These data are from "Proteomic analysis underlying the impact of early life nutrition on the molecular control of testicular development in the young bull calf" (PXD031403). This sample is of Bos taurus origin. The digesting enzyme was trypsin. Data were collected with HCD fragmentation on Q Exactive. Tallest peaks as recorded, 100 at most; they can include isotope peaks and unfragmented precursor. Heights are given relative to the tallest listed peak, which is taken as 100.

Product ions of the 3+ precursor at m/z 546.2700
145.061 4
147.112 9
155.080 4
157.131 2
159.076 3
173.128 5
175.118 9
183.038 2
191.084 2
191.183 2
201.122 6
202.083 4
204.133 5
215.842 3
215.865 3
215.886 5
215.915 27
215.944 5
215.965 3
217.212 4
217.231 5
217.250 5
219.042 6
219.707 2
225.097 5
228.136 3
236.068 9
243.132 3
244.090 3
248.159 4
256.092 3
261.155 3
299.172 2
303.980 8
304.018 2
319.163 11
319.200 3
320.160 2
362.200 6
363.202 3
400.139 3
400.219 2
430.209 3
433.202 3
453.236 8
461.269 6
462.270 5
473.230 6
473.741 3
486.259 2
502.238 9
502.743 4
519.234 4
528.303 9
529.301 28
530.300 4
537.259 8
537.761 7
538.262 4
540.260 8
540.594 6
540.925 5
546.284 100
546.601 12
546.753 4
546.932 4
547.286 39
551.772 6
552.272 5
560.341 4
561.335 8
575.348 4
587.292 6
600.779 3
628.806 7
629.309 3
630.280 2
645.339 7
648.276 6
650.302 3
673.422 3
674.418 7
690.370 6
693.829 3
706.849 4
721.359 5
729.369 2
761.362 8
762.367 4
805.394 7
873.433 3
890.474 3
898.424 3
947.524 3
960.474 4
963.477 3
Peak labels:
| m/z | ion |
|---|---|
| 319.163 | y3+ |
| 147.112 | y1+ |
| 761.362 | y7+ |
| 540.260 | prec-H2O+++ |
| 540.594 | prec-H2O+++ iso1 |
| 648.276 | y6+ |
| 225.097 | b2+ |
| 721.359 | b7-H2O+ |
| 540.925 | prec-H2O+++ iso2 |
| 519.234 | y5+ |
| 762.367 | y7+ iso1 |
| 706.849 | y13++ |
| 600.779 | y11++ |
| 898.424 | y8+ |
| 650.302 | y12++ |
| 430.209 | b8-NH3++ |
| 630.280 | y6-H2O+ |
| 486.259 | b9-H2O++ |
Putative peptide: HSLVSSQHLEAEGDK - 99%
Elemental formula: C68H109N21O26 | Share of listed intensity explained: 15% | Bond coverage: 9 of 14 | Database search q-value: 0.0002 | Organism: Bos taurus | Measured neutral mass: 1635.788 Da | Residues the ladder does not order: H1-S2, S5-Q7, A11-E12, G13-D14
Looks chimeric with: SGGSEIVVTNK [z=2] - b2+ 145.061, y2+ 261.155, y3+ 362.200, y4+ 461.269, y6+ 673.422, b8+ 729.369